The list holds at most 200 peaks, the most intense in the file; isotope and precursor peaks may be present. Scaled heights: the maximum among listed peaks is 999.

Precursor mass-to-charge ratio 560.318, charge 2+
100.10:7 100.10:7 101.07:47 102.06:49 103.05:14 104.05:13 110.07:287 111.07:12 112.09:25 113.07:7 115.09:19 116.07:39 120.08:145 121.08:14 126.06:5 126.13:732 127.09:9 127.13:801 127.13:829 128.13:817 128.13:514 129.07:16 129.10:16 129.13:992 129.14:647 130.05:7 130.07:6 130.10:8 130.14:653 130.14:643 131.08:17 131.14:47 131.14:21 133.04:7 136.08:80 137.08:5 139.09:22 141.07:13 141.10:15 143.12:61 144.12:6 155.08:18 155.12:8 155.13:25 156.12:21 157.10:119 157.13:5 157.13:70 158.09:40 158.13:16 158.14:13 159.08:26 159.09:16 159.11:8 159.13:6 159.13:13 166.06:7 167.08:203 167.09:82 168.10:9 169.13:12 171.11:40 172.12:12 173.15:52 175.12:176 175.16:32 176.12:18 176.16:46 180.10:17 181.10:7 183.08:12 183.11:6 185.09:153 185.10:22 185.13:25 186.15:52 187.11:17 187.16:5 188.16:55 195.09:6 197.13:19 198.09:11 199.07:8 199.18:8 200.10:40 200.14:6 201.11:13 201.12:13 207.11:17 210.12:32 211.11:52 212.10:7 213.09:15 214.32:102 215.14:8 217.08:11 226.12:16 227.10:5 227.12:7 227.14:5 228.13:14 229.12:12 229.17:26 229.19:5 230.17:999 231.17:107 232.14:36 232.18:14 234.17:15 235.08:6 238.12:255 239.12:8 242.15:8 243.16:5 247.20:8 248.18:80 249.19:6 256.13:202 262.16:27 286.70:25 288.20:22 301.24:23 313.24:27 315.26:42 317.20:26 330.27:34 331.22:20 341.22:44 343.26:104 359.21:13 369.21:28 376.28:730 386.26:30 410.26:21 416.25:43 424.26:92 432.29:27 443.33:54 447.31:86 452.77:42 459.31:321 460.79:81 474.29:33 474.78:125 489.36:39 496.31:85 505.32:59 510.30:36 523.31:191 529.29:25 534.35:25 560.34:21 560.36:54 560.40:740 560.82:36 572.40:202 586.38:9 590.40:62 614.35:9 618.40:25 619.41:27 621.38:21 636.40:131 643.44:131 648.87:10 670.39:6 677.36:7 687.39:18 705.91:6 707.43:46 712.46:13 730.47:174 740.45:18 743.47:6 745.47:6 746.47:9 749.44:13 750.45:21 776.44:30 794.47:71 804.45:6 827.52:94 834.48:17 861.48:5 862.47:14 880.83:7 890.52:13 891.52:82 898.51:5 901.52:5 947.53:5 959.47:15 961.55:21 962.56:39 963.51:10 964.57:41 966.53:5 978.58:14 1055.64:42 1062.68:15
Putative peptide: (ac)-SVPSALM(ox)K(tmt)
Reliability: 99%
Mods: acetylation on the N-terminus, oxidation on M7 and a TMT 6/10/11-plex tag on K8 | Molecular formula: C46[13C]4H87N10[15N]O15S | Monoisotopic mass: 1118.6208 Da | Protein's organism: Homo sapiens | Residues the ladder does not order: S1-V2
Identified fragments: 102.06 is a1, 104.05 is imm(M), 126.13 is reporter ion, 127.13 is reporter ion, 127.13 is reporter ion, 128.13 is reporter ion, 128.13 is reporter ion, 129.13 is reporter ion, 129.14 is reporter ion, 130.14 is reporter ion, 130.14 is reporter ion, 131.14 is reporter ion, 131.14 is reporter ion, 201.12 is a2, 211.11 is b2-18, 229.12 is b2, 230.17 is intact tag, 231.17 is intact tag+i, 232.18 is intact tag+2i, 376.28 is y1, 459.31 is y2-64, 523.31 is y2, 572.40 is y3-64, 636.40 is y3, 643.44 is y4-64, 707.43 is y4, 730.47 is y5-64, 794.47 is y5, 827.52 is y6-64, 891.52 is y6

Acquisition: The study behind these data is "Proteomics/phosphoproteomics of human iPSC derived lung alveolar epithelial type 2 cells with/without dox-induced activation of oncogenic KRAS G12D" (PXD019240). Taxon: Homo sapiens. enzyme=trypsin. Note that the instrument was Q Exactive HF-X. Charge deconvolution was applied to those fragments whose charge was readable.